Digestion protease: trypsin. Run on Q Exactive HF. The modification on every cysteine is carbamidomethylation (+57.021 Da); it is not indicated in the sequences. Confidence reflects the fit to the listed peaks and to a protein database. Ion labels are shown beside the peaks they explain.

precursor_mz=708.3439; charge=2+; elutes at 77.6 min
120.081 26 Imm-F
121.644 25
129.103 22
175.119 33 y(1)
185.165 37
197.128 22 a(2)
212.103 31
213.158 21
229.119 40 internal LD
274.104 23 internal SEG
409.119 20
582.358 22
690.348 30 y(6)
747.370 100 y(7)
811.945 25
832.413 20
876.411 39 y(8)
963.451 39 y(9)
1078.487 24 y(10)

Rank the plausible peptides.
[-17.0265]-QILDSEGPEAFAR (secure, 99%)

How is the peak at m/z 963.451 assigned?
At m/z 963.451 the ion is y(9), which denotes the last 9 residues (SEGPEAFAR), charge 1+.

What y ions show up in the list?
y1, y6, y7, y8, y9 and y10.

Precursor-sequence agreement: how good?
Calculated m/z 708.3437 implies an error of +0.3 ppm.